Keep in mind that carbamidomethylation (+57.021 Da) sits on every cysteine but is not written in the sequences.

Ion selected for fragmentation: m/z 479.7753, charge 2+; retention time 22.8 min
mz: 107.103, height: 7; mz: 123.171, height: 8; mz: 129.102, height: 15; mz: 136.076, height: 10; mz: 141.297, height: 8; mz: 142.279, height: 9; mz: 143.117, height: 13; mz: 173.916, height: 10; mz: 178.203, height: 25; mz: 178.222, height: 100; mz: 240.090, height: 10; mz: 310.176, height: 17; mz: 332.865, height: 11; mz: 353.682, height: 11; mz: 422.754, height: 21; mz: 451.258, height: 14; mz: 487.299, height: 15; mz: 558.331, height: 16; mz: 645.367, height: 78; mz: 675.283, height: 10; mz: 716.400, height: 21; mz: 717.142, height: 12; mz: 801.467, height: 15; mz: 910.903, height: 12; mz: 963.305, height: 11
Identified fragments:
  487.30 y4
  558.33 y5
  645.37 y6
  716.40 y7
Candidate: K(gg)ASAAQLR (0.99)
Mods: a diglycine remnant of ubiquitin on K1
Chemical formula: C39H71N15O13
Calculated mass: 957.5356 Da
Precursor error: +0.5 ppm
Explained intensity: 27%
Cleavages seen: 4 of 7
Neutral mass: 957.536 Da
Residues the ladder does not order: A5-R8

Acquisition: The material is from Homo sapiens. Experimental condition: strain: HEK293T; material: cells; genotype: mysterin ATPase mutant (K2426A/K2775A) overexpression; extract: K-ε-GG ubiquitin remnant peptide enrichment. Digest: trypsin. Spectra were recorded on Orbitrap Fusion Lumos using HCD fragmentation.